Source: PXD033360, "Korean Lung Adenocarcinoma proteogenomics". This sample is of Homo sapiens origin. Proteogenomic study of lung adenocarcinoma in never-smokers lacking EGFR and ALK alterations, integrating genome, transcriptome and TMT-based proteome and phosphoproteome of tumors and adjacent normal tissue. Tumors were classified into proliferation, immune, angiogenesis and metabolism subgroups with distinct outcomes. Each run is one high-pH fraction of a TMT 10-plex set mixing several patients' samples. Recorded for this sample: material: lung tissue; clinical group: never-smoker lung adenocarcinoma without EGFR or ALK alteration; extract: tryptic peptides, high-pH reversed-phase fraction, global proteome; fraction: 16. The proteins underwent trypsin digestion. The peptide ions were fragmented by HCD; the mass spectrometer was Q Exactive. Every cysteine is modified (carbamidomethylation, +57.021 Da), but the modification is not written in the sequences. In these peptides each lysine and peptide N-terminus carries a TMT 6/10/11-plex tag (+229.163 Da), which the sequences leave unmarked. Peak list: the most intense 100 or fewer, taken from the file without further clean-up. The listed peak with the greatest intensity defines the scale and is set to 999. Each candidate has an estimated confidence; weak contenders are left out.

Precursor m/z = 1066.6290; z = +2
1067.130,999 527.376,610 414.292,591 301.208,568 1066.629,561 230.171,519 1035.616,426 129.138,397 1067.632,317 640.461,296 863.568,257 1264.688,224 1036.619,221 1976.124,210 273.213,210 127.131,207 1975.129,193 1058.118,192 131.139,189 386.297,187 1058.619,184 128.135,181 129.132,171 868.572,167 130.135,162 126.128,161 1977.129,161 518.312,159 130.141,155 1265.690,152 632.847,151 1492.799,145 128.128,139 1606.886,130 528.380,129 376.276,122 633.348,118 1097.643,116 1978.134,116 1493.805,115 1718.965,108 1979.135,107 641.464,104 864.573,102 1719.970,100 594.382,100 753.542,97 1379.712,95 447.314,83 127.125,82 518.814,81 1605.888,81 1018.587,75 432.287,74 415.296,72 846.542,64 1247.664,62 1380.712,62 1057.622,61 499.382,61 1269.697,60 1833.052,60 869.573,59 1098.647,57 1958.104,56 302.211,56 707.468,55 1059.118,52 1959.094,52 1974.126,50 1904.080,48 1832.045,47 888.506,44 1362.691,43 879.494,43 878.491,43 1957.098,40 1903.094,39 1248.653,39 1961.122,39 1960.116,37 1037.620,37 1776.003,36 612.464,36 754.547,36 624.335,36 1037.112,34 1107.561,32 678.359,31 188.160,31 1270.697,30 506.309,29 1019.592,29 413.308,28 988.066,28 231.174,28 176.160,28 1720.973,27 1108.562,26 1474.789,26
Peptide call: AILILDNDGDRLFAK
Confidence: 0.99
Monoisotopic mass: 2131.2407 Da
Explained intensity: 88%
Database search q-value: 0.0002
Protein: Coatomer subunit zeta-1 (COPZ1, P61923)
Location: 15-29
Organism: Homo sapiens
Precursor neutral mass: 2131.243 Da
Residues the ladder does not order: N7-D8, G9-D10
Explained peaks: 126.128 -> tag reporter, 127.125 -> tag reporter, 127.131 -> tag reporter, 128.128 -> tag reporter, 128.135 -> tag reporter, 129.132 -> tag reporter, 129.138 -> tag reporter, 130.135 -> tag reporter, 130.141 -> tag reporter, 131.139 -> tag reporter, 230.171 -> intact tag, 231.174 -> intact tag iso1, 273.213 -> a1, 301.208 -> b1, 302.211 -> b1 iso1, 376.276 -> y1, 386.297 -> a2, 414.292 -> b2, 415.296 -> b2 iso1, 447.314 -> y2, 499.382 -> a3, 518.312 -> y7^2+, 518.814 -> y7^2+ iso1, 527.376 -> b3, 528.380 -> b3 iso1, 594.382 -> y3, 612.464 -> a4, 624.335 -> y9-NH3^2+, 632.847 -> y9^2+, 633.348 -> y9^2+ iso1, 640.461 -> b4, 641.464 -> b4 iso1, 707.468 -> y4, 753.542 -> b5, 754.547 -> b5 iso1, 846.542 -> y5-NH3, 863.568 -> y5, 864.573 -> y5 iso1, 868.572 -> b6, 869.573 -> b6 iso1, 1018.587 -> y7-NH3, 1019.592 -> y7-NH3 iso1, 1035.616 -> y7, 1036.619 -> y7 iso1, 1037.620 -> y7 iso2, 1057.622 -> parent-H2O^2+, 1058.118 -> parent-NH3^2+, 1058.619 -> parent-NH3^2+ iso1, 1059.118 -> parent-NH3^2+ iso2, 1066.629 -> parent^2+, 1067.130 -> parent^2+ iso1, 1067.632 -> parent^2+ iso2, 1097.643 -> b8, 1098.647 -> b8 iso1, 1247.664 -> y9-NH3, 1264.688 -> y9, 1265.690 -> y9 iso1, 1269.697 -> b10, 1270.697 -> b10 iso1, 1362.691 -> y10-NH3, 1379.712 -> y10, 1380.712 -> y10 iso1, 1474.789 -> y11-H2O, 1492.799 -> y11, 1493.805 -> y11 iso1, 1605.888 -> y12, 1606.886 -> y12 iso1, 1718.965 -> y13, 1719.970 -> y13 iso1, 1720.973 -> y13 iso2, 1832.045 -> y14, 1833.052 -> y14 iso1